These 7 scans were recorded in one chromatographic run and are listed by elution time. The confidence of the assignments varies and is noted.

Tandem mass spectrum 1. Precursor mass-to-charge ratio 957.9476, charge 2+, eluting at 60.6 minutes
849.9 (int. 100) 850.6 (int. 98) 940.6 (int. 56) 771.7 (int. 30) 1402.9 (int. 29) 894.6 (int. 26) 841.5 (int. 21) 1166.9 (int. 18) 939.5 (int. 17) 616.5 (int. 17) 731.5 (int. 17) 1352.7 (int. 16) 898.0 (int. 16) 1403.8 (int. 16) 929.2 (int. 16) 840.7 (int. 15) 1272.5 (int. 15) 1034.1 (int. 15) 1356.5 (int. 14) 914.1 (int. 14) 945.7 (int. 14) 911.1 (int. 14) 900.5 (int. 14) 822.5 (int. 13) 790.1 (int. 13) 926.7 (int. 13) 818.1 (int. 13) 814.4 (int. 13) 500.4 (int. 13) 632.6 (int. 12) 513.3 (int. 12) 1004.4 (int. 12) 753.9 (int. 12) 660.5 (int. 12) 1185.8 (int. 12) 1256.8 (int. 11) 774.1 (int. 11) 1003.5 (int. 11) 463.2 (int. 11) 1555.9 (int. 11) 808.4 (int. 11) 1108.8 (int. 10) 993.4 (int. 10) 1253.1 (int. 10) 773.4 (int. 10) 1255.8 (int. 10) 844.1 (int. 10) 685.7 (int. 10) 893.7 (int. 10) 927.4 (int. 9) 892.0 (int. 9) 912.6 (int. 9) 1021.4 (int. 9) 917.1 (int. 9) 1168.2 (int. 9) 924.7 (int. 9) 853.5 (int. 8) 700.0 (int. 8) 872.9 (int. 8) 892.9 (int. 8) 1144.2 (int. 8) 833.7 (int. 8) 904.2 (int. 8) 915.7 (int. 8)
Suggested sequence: TDPQAFM(+15.99)TIYDVNEVR
Estimated confidence: 90%
Other contenders: n/a
Annotated peaks:
849.9 (int. 100) [y14 2+] 850.6 (int. 98) [unassigned] 940.6 (int. 56) [unassigned] 771.7 (int. 30) [unassigned] 1402.9 (int. 29) [y11] 894.6 (int. 26) [y7] 841.5 (int. 21) [unassigned] 1166.9 (int. 18) [unassigned] 939.5 (int. 17) [unassigned] 616.5 (int. 17) [y5] 731.5 (int. 17) [y6] 1352.7 (int. 16) [unassigned] 898.0 (int. 16) [unassigned] 1403.8 (int. 16) [y11 isotope] 929.2 (int. 16) [unassigned] 840.7 (int. 15) [unassigned] 1272.5 (int. 15) [unassigned] 1034.1 (int. 15) [unassigned] 1356.5 (int. 14) [unassigned] 914.1 (int. 14) [unassigned] 945.7 (int. 14) [unassigned] 911.1 (int. 14) [unassigned] 900.5 (int. 14) [unassigned] 822.5 (int. 13) [unassigned] 790.1 (int. 13) [unassigned] 926.7 (int. 13) [unassigned] 818.1 (int. 13) [unassigned] 814.4 (int. 13) [unassigned] 500.4 (int. 13) [y4-NH3] 632.6 (int. 12) [a6] 513.3 (int. 12) [b5] 1004.4 (int. 12) [unassigned] 753.9 (int. 12) [unassigned] 660.5 (int. 12) [b6] 1185.8 (int. 12) [unassigned] 1256.8 (int. 11) [unassigned] 774.1 (int. 11) [unassigned] 1003.5 (int. 11) [unassigned] 463.2 (int. 11) [unassigned] 1555.9 (int. 11) [unassigned] 808.4 (int. 11) [unassigned] 1108.8 (int. 10) [y9] 993.4 (int. 10) [unassigned] 1253.1 (int. 10) [unassigned] 773.4 (int. 10) [unassigned] 1255.8 (int. 10) [y10] 844.1 (int. 10) [unassigned] 685.7 (int. 10) [unassigned] 893.7 (int. 10) [unassigned] 927.4 (int. 9) [unassigned] 892.0 (int. 9) [unassigned] 912.6 (int. 9) [unassigned] 1021.4 (int. 9) [b9] 917.1 (int. 9) [unassigned] 1168.2 (int. 9) [unassigned] 924.7 (int. 9) [unassigned] 853.5 (int. 8) [unassigned] 700.0 (int. 8) [unassigned] 872.9 (int. 8) [unassigned] 892.9 (int. 8) [unassigned] 1144.2 (int. 8) [unassigned] 833.7 (int. 8) [unassigned] 904.2 (int. 8) [unassigned] 915.7 (int. 8) [unassigned]

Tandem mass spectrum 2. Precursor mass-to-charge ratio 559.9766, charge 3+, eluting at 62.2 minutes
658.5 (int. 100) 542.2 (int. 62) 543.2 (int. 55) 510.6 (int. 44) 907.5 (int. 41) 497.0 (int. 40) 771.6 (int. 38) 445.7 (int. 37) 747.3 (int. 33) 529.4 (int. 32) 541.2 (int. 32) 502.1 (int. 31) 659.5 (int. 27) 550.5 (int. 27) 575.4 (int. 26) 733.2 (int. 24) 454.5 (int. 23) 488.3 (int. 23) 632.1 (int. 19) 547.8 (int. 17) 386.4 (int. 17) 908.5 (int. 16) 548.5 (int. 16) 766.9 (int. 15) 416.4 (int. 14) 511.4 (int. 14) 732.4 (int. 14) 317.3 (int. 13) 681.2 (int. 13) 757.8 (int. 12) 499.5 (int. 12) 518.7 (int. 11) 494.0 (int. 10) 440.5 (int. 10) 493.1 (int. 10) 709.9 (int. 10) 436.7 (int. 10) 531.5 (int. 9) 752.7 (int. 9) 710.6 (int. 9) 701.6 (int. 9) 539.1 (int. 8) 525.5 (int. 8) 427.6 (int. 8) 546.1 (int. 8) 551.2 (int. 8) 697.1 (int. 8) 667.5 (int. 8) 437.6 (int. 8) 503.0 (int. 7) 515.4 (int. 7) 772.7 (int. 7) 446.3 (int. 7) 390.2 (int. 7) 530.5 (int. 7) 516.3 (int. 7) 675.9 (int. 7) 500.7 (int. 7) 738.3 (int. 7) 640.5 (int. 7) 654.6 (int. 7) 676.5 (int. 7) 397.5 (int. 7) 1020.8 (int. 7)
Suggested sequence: GQLHLNDEIEIVGIK
Estimated confidence: 99%
Other contenders: n/a
Annotated peaks:
658.5 (int. 100) [y6] 542.2 (int. 62) [unassigned] 543.2 (int. 55) [unassigned] 510.6 (int. 44) [b9 2+] 907.5 (int. 41) [b8] 497.0 (int. 40) [unassigned] 771.6 (int. 38) [y7] 445.7 (int. 37) [unassigned] 747.3 (int. 33) [y13 2+] 529.4 (int. 32) [y5] 541.2 (int. 32) [y14 3+] 502.1 (int. 31) [unassigned] 659.5 (int. 27) [y6 isotope] 550.5 (int. 27) [unassigned] 575.4 (int. 26) [b10 2+] 733.2 (int. 24) [unassigned] 454.5 (int. 23) [b8 2+] 488.3 (int. 23) [unassigned] 632.1 (int. 19) [b11 2+] 547.8 (int. 17) [unassigned] 386.4 (int. 17) [y7 2+] 908.5 (int. 16) [b8 isotope] 548.5 (int. 16) [unassigned] 766.9 (int. 15) [unassigned] 416.4 (int. 14) [y4] 511.4 (int. 14) [unassigned] 732.4 (int. 14) [unassigned] 317.3 (int. 13) [y3] 681.2 (int. 13) [unassigned] 757.8 (int. 12) [unassigned] 499.5 (int. 12) [unassigned] 518.7 (int. 11) [unassigned] 494.0 (int. 10) [unassigned] 440.5 (int. 10) [unassigned] 493.1 (int. 10) [unassigned] 709.9 (int. 10) [b13 2+] 436.7 (int. 10) [unassigned] 531.5 (int. 9) [b5-H2O] 752.7 (int. 9) [unassigned] 710.6 (int. 9) [unassigned] 701.6 (int. 9) [unassigned] 539.1 (int. 8) [unassigned] 525.5 (int. 8) [unassigned] 427.6 (int. 8) [unassigned] 546.1 (int. 8) [unassigned] 551.2 (int. 8) [unassigned] 697.1 (int. 8) [unassigned] 667.5 (int. 8) [unassigned] 437.6 (int. 8) [unassigned] 503.0 (int. 7) [unassigned] 515.4 (int. 7) [unassigned] 772.7 (int. 7) [y7 isotope] 446.3 (int. 7) [unassigned] 390.2 (int. 7) [unassigned] 530.5 (int. 7) [y5 isotope] 516.3 (int. 7) [unassigned] 675.9 (int. 7) [unassigned] 500.7 (int. 7) [unassigned] 738.3 (int. 7) [unassigned] 640.5 (int. 7) [y6-H2O] 654.6 (int. 7) [unassigned] 676.5 (int. 7) [unassigned] 397.5 (int. 7) [unassigned] 1020.8 (int. 7) [unassigned]

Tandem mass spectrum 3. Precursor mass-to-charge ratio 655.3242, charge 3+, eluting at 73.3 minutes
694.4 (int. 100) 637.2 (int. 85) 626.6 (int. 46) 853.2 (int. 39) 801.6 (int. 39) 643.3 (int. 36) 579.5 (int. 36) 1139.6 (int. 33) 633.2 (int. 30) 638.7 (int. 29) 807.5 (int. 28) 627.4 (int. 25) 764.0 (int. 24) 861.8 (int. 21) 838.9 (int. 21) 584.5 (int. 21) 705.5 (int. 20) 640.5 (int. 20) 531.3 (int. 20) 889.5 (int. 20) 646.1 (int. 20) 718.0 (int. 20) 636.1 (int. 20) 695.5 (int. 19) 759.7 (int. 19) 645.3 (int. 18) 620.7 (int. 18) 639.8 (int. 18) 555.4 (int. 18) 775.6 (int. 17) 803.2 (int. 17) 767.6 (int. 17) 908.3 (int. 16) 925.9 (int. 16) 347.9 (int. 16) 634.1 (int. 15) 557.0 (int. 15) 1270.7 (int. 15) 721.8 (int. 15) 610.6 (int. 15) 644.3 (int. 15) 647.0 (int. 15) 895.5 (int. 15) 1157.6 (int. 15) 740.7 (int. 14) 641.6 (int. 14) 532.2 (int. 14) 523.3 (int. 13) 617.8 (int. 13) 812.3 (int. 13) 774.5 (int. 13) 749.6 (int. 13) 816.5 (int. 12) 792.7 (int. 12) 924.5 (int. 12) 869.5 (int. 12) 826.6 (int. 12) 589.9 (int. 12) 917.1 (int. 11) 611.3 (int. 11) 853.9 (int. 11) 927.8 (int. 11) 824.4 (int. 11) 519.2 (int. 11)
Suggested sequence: AGIVDVAGDEETIYNEIR
Estimated confidence: 99%
Other contenders: n/a
Annotated peaks:
694.4 (int. 100) [y5] 637.2 (int. 85) [unassigned] 626.6 (int. 46) [b7 or b13-H2O 2+] 853.2 (int. 39) [y15-H2O 2+] 801.6 (int. 39) [unassigned] 643.3 (int. 36) [unassigned] 579.5 (int. 36) [b12 2+] 1139.6 (int. 33) [unassigned] 633.2 (int. 30) [unassigned] 638.7 (int. 29) [unassigned] 807.5 (int. 28) [y6] 627.4 (int. 25) [unassigned] 764.0 (int. 24) [unassigned] 861.8 (int. 21) [unassigned] 838.9 (int. 21) [b16 2+] 584.5 (int. 21) [unassigned] 705.5 (int. 20) [y12 2+] 640.5 (int. 20) [unassigned] 531.3 (int. 20) [y4] 889.5 (int. 20) [unassigned] 646.1 (int. 20) [unassigned] 718.0 (int. 20) [unassigned] 636.1 (int. 20) [b13 2+] 695.5 (int. 19) [y5 isotope] 759.7 (int. 19) [unassigned] 645.3 (int. 18) [unassigned] 620.7 (int. 18) [unassigned] 639.8 (int. 18) [unassigned] 555.4 (int. 18) [b6] 775.6 (int. 17) [unassigned] 803.2 (int. 17) [unassigned] 767.6 (int. 17) [unassigned] 908.3 (int. 16) [unassigned] 925.9 (int. 16) [unassigned] 347.9 (int. 16) [y5 2+] 634.1 (int. 15) [unassigned] 557.0 (int. 15) [unassigned] 1270.7 (int. 15) [b13] 721.8 (int. 15) [unassigned] 610.6 (int. 15) [unassigned] 644.3 (int. 15) [unassigned] 647.0 (int. 15) [unassigned] 895.5 (int. 15) [b17 2+] 1157.6 (int. 15) [b12] 740.7 (int. 14) [unassigned] 641.6 (int. 14) [unassigned] 532.2 (int. 14) [unassigned] 523.3 (int. 13) [unassigned] 617.8 (int. 13) [unassigned] 812.3 (int. 13) [y14 2+] 774.5 (int. 13) [b15 2+] 749.6 (int. 13) [unassigned] 816.5 (int. 12) [unassigned] 792.7 (int. 12) [unassigned] 924.5 (int. 12) [unassigned] 869.5 (int. 12) [unassigned] 826.6 (int. 12) [unassigned] 589.9 (int. 12) [unassigned] 917.1 (int. 11) [unassigned] 611.3 (int. 11) [unassigned] 853.9 (int. 11) [unassigned] 927.8 (int. 11) [unassigned] 824.4 (int. 11) [unassigned] 519.2 (int. 11) [unassigned]

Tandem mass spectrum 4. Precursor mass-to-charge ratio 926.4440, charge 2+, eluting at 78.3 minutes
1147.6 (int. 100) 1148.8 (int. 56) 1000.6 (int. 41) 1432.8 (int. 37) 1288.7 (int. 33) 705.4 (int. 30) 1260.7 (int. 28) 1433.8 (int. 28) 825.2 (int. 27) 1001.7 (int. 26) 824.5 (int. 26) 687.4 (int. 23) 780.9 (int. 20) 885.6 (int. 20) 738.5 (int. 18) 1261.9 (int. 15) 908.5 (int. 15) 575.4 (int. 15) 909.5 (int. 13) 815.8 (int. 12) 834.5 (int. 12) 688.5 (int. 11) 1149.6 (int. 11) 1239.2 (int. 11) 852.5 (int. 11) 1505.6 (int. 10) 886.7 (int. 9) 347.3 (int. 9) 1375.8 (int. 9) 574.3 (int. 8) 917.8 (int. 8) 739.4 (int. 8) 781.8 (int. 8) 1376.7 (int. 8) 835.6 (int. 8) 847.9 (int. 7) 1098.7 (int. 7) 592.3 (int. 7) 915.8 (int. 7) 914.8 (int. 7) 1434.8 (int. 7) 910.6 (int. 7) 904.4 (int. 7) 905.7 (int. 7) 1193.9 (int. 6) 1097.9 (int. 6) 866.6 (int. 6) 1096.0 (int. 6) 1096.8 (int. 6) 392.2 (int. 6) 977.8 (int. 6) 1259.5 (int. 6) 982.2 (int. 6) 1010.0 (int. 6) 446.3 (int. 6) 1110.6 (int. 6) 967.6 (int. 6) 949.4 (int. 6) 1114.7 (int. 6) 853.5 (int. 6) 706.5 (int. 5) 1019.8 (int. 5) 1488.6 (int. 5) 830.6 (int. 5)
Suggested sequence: GFSGAGDIFDFYEVTVK
Estimated confidence: 99%
Other contenders: n/a
Annotated peaks:
1147.6 (int. 100) [y9] 1148.8 (int. 56) [y9 isotope] 1000.6 (int. 41) [y8] 1432.8 (int. 37) [y12] 1288.7 (int. 33) [unassigned] 705.4 (int. 30) [b8] 1260.7 (int. 28) [y10] 1433.8 (int. 28) [y12 isotope] 825.2 (int. 27) [unassigned] 1001.7 (int. 26) [y8 isotope] 824.5 (int. 26) [y15 2+ or a9] 687.4 (int. 23) [b8-H2O] 780.9 (int. 20) [y14 2+] 885.6 (int. 20) [y7] 738.5 (int. 18) [y6] 1261.9 (int. 15) [y10 isotope] 908.5 (int. 15) [unassigned] 575.4 (int. 15) [y5] 909.5 (int. 13) [unassigned] 815.8 (int. 12) [unassigned] 834.5 (int. 12) [b9-H2O] 688.5 (int. 11) [b8-H2O isotope] 1149.6 (int. 11) [unassigned] 1239.2 (int. 11) [unassigned] 852.5 (int. 11) [b9] 1505.6 (int. 10) [unassigned] 886.7 (int. 9) [y7 isotope] 347.3 (int. 9) [y3] 1375.8 (int. 9) [y11] 574.3 (int. 8) [b7-H2O] 917.8 (int. 8) [precursor-H2O 2+] 739.4 (int. 8) [y6 isotope] 781.8 (int. 8) [unassigned] 1376.7 (int. 8) [y11 isotope] 835.6 (int. 8) [b9-H2O isotope] 847.9 (int. 7) [unassigned] 1098.7 (int. 7) [unassigned] 592.3 (int. 7) [b7] 915.8 (int. 7) [unassigned] 914.8 (int. 7) [unassigned] 1434.8 (int. 7) [unassigned] 910.6 (int. 7) [unassigned] 904.4 (int. 7) [unassigned] 905.7 (int. 7) [unassigned] 1193.9 (int. 6) [unassigned] 1097.9 (int. 6) [unassigned] 866.6 (int. 6) [unassigned] 1096.0 (int. 6) [unassigned] 1096.8 (int. 6) [unassigned] 392.2 (int. 6) [a5] 977.8 (int. 6) [unassigned] 1259.5 (int. 6) [unassigned] 982.2 (int. 6) [unassigned] 1010.0 (int. 6) [unassigned] 446.3 (int. 6) [y4] 1110.6 (int. 6) [unassigned] 967.6 (int. 6) [b10] 949.4 (int. 6) [unassigned] 1114.7 (int. 6) [b11] 853.5 (int. 6) [b9 isotope] 706.5 (int. 5) [b8 isotope] 1019.8 (int. 5) [unassigned] 1488.6 (int. 5) [unassigned] 830.6 (int. 5) [unassigned]

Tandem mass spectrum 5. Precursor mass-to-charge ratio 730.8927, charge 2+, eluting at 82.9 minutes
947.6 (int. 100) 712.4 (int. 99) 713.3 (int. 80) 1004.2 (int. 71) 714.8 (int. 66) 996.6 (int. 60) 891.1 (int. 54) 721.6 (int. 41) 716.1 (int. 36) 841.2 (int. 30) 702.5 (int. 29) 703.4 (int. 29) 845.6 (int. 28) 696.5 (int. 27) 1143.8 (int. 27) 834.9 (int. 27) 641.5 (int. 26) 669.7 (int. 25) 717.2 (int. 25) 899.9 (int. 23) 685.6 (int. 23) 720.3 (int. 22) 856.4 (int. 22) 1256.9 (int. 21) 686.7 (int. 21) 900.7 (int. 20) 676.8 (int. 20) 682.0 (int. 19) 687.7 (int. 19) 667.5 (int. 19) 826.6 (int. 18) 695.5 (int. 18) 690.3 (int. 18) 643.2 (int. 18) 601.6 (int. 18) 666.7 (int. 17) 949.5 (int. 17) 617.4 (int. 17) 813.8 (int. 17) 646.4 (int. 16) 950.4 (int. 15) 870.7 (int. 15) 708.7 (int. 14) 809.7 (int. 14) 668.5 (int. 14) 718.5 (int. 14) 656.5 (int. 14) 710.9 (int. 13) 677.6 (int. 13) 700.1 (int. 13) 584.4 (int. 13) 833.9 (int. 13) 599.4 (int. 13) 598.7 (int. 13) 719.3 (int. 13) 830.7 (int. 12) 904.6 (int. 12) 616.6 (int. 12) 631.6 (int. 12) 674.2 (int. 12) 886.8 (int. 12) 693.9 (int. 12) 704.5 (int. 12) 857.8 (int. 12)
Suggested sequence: ELQVGGEVLAFIW
Estimated confidence: 80%
Other contenders: none of these - 20%
Annotated peaks:
947.6 (int. 100) [unassigned] 712.4 (int. 99) [unassigned] 713.3 (int. 80) [unassigned] 1004.2 (int. 71) [unassigned] 714.8 (int. 66) [unassigned] 996.6 (int. 60) [b10] 891.1 (int. 54) [unassigned] 721.6 (int. 41) [precursor-H2O 2+] 716.1 (int. 36) [unassigned] 841.2 (int. 30) [unassigned] 702.5 (int. 29) [unassigned] 703.4 (int. 29) [unassigned] 845.6 (int. 28) [unassigned] 696.5 (int. 27) [unassigned] 1143.8 (int. 27) [b11] 834.9 (int. 27) [unassigned] 641.5 (int. 26) [unassigned] 669.7 (int. 25) [unassigned] 717.2 (int. 25) [unassigned] 899.9 (int. 23) [unassigned] 685.6 (int. 23) [unassigned] 720.3 (int. 22) [unassigned] 856.4 (int. 22) [unassigned] 1256.9 (int. 21) [b12] 686.7 (int. 21) [unassigned] 900.7 (int. 20) [unassigned] 676.8 (int. 20) [unassigned] 682.0 (int. 19) [unassigned] 687.7 (int. 19) [unassigned] 667.5 (int. 19) [unassigned] 826.6 (int. 18) [unassigned] 695.5 (int. 18) [b7-H2O] 690.3 (int. 18) [unassigned] 643.2 (int. 18) [unassigned] 601.6 (int. 18) [unassigned] 666.7 (int. 17) [unassigned] 949.5 (int. 17) [unassigned] 617.4 (int. 17) [unassigned] 813.8 (int. 17) [unassigned] 646.4 (int. 16) [unassigned] 950.4 (int. 15) [unassigned] 870.7 (int. 15) [unassigned] 708.7 (int. 14) [unassigned] 809.7 (int. 14) [unassigned] 668.5 (int. 14) [unassigned] 718.5 (int. 14) [unassigned] 656.5 (int. 14) [unassigned] 710.9 (int. 13) [unassigned] 677.6 (int. 13) [unassigned] 700.1 (int. 13) [unassigned] 584.4 (int. 13) [b6] 833.9 (int. 13) [unassigned] 599.4 (int. 13) [unassigned] 598.7 (int. 13) [unassigned] 719.3 (int. 13) [unassigned] 830.7 (int. 12) [unassigned] 904.6 (int. 12) [unassigned] 616.6 (int. 12) [unassigned] 631.6 (int. 12) [unassigned] 674.2 (int. 12) [unassigned] 886.8 (int. 12) [unassigned] 693.9 (int. 12) [unassigned] 704.5 (int. 12) [unassigned] 857.8 (int. 12) [unassigned]

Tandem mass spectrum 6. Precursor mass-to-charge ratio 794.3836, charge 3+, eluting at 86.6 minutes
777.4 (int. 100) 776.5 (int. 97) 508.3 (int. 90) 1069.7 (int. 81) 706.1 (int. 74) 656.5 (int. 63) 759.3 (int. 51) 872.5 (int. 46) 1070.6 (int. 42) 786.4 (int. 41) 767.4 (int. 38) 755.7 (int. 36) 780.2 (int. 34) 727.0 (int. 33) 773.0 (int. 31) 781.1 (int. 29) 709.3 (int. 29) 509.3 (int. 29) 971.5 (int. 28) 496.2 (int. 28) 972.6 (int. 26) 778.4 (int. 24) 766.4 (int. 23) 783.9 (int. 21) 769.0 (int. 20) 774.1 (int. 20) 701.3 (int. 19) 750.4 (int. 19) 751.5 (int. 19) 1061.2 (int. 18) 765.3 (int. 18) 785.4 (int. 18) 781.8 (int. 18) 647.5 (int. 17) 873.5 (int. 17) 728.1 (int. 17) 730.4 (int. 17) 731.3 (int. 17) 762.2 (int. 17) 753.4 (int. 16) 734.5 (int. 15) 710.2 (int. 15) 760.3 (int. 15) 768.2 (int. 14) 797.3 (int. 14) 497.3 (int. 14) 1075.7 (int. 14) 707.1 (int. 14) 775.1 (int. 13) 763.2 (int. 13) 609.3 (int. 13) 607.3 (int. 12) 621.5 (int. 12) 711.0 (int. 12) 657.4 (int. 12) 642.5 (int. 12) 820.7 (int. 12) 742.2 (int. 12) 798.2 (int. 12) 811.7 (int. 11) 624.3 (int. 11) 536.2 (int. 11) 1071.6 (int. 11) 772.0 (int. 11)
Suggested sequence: DGSYIKFDENAAVVINDDGNPK
Estimated confidence: 90%
Other contenders: n/a
Annotated peaks:
777.4 (int. 100) [unassigned] 776.5 (int. 97) [unassigned] 508.3 (int. 90) [unassigned] 1069.7 (int. 81) [b20 2+] 706.1 (int. 74) [b13 2+] 656.5 (int. 63) [b12 2+] 759.3 (int. 51) [y7] 872.5 (int. 46) [y8] 1070.6 (int. 42) [unassigned] 786.4 (int. 41) [unassigned] 767.4 (int. 38) [unassigned] 755.7 (int. 36) [b14 2+] 780.2 (int. 34) [unassigned] 727.0 (int. 33) [unassigned] 773.0 (int. 31) [unassigned] 781.1 (int. 29) [unassigned] 709.3 (int. 29) [unassigned] 509.3 (int. 29) [unassigned] 971.5 (int. 28) [y9] 496.2 (int. 28) [unassigned] 972.6 (int. 26) [unassigned] 778.4 (int. 24) [unassigned] 766.4 (int. 23) [unassigned] 783.9 (int. 21) [unassigned] 769.0 (int. 20) [unassigned] 774.1 (int. 20) [unassigned] 701.3 (int. 19) [unassigned] 750.4 (int. 19) [unassigned] 751.5 (int. 19) [unassigned] 1061.2 (int. 18) [unassigned] 765.3 (int. 18) [unassigned] 785.4 (int. 18) [unassigned] 781.8 (int. 18) [unassigned] 647.5 (int. 17) [unassigned] 873.5 (int. 17) [y8 isotope] 728.1 (int. 17) [unassigned] 730.4 (int. 17) [unassigned] 731.3 (int. 17) [unassigned] 762.2 (int. 17) [unassigned] 753.4 (int. 16) [unassigned] 734.5 (int. 15) [unassigned] 710.2 (int. 15) [unassigned] 760.3 (int. 15) [y7 isotope] 768.2 (int. 14) [unassigned] 797.3 (int. 14) [unassigned] 497.3 (int. 14) [unassigned] 1075.7 (int. 14) [unassigned] 707.1 (int. 14) [unassigned] 775.1 (int. 13) [unassigned] 763.2 (int. 13) [unassigned] 609.3 (int. 13) [unassigned] 607.3 (int. 12) [unassigned] 621.5 (int. 12) [unassigned] 711.0 (int. 12) [unassigned] 657.4 (int. 12) [unassigned] 642.5 (int. 12) [unassigned] 820.7 (int. 12) [unassigned] 742.2 (int. 12) [unassigned] 798.2 (int. 12) [unassigned] 811.7 (int. 11) [unassigned] 624.3 (int. 11) [unassigned] 536.2 (int. 11) [unassigned] 1071.6 (int. 11) [unassigned] 772.0 (int. 11) [unassigned]

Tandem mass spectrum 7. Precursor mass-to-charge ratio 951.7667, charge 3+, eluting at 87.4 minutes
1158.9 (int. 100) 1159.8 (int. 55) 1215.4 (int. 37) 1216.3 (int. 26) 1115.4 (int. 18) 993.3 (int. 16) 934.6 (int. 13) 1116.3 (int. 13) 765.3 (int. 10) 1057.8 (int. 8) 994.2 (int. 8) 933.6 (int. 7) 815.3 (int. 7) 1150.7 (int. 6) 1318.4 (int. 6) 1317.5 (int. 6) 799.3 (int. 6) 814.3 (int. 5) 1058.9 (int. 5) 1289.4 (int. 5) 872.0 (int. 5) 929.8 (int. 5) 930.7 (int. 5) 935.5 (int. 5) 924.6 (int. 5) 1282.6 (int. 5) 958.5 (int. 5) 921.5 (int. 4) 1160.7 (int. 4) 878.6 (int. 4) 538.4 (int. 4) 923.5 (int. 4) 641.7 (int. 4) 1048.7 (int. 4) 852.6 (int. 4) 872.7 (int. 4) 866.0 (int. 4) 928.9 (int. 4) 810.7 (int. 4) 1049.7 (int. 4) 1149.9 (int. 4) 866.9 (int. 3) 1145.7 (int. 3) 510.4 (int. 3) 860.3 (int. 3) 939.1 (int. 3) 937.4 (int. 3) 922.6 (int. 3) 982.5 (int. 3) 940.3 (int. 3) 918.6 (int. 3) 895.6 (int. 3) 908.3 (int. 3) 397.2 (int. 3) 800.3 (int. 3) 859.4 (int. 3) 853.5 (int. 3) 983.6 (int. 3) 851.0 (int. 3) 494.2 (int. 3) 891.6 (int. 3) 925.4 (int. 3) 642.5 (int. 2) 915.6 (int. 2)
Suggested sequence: GYGFISDEAGNDVFVHYSGLNMEGFK
Estimated confidence: 99%
Other contenders: n/a
Annotated peaks:
1158.9 (int. 100) [y21 2+] 1159.8 (int. 55) [unassigned] 1215.4 (int. 37) [y22 2+] 1216.3 (int. 26) [unassigned] 1115.4 (int. 18) [y20 2+] 993.3 (int. 16) [y18 2+] 934.6 (int. 13) [unassigned] 1116.3 (int. 13) [unassigned] 765.3 (int. 10) [y13 2+] 1057.8 (int. 8) [y19 2+] 994.2 (int. 8) [unassigned] 933.6 (int. 7) [unassigned] 815.3 (int. 7) [unassigned] 1150.7 (int. 6) [unassigned] 1318.4 (int. 6) [unassigned] 1317.5 (int. 6) [unassigned] 799.3 (int. 6) [unassigned] 814.3 (int. 5) [unassigned] 1058.9 (int. 5) [unassigned] 1289.4 (int. 5) [unassigned] 872.0 (int. 5) [y15 2+] 929.8 (int. 5) [unassigned] 930.7 (int. 5) [unassigned] 935.5 (int. 5) [unassigned] 924.6 (int. 5) [unassigned] 1282.6 (int. 5) [y11] 958.5 (int. 5) [unassigned] 921.5 (int. 4) [unassigned] 1160.7 (int. 4) [unassigned] 878.6 (int. 4) [unassigned] 538.4 (int. 4) [unassigned] 923.5 (int. 4) [unassigned] 641.7 (int. 4) [unassigned] 1048.7 (int. 4) [unassigned] 852.6 (int. 4) [unassigned] 872.7 (int. 4) [unassigned] 866.0 (int. 4) [unassigned] 928.9 (int. 4) [unassigned] 810.7 (int. 4) [unassigned] 1049.7 (int. 4) [unassigned] 1149.9 (int. 4) [unassigned] 866.9 (int. 3) [unassigned] 1145.7 (int. 3) [y10] 510.4 (int. 3) [unassigned] 860.3 (int. 3) [unassigned] 939.1 (int. 3) [unassigned] 937.4 (int. 3) [unassigned] 922.6 (int. 3) [unassigned] 982.5 (int. 3) [y9] 940.3 (int. 3) [unassigned] 918.6 (int. 3) [unassigned] 895.6 (int. 3) [unassigned] 908.3 (int. 3) [unassigned] 397.2 (int. 3) [unassigned] 800.3 (int. 3) [unassigned] 859.4 (int. 3) [unassigned] 853.5 (int. 3) [unassigned] 983.6 (int. 3) [unassigned] 851.0 (int. 3) [unassigned] 494.2 (int. 3) [unassigned] 891.6 (int. 3) [unassigned] 925.4 (int. 3) [unassigned] 642.5 (int. 2) [unassigned] 915.6 (int. 2) [unassigned]

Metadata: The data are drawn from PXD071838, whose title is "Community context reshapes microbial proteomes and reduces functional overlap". Digest: trypsin. The fragments were produced by CID. Low-resolution MS/MS; allow 0.5 m/z on fragment masses.